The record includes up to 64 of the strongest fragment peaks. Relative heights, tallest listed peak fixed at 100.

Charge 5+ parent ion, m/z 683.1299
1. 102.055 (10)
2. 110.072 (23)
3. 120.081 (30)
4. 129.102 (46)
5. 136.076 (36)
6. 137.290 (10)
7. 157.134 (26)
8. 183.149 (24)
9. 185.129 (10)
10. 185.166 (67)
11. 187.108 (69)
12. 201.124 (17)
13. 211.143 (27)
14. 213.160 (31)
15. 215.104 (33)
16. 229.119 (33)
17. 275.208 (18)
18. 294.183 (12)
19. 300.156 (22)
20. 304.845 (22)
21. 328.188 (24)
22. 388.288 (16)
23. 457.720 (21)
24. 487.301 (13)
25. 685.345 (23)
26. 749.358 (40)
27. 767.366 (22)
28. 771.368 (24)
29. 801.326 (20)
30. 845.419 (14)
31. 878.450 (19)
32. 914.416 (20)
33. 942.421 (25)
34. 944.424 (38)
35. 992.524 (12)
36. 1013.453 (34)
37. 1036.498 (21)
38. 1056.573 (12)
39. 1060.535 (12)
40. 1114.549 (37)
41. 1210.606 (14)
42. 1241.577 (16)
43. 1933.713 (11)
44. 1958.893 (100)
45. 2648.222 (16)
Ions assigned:
mz,ion
275.208,y2
388.288,y3
1210.606,y10
944.424,y15^2+
1958.893,y16
1036.498,y17^2+
213.160,b2
328.188,b3
942.421,b8
1013.453,b9
1241.577,b11
129.102,y1-18
185.166,a2
157.134,internal-AL-28
185.129,internal-AL
187.108,internal-DV-28
201.124,internal-LD-28
215.104,internal-DV
229.119,internal-LD
300.156,internal-ALD
102.055,imm E
110.072,imm H
120.081,imm F
136.076,imm Y
Likeliest peptide: VLDEHANYALDVLADMFFHSTFDENELKK 0.90
Molecular formula: C154H227N37O49S
Monoisotopic mass: 3410.6129 Da
Share of listed intensity explained: 65%
Bond coverage: 11 of 28
Protein's organism: Bacillus subtilis
Precursor neutral mass: 3410.613 Da
Residues the ladder does not order: V1-L2, E4-Y8, L10-D11, D15-H19, S20-E26

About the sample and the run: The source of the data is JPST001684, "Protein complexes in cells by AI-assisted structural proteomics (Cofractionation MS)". Sampled organism(s): Bacillus subtilis subsp. subtilis str. 168. The sample: strain: 168. The digestion used trypsin. MS used: Q Exactive.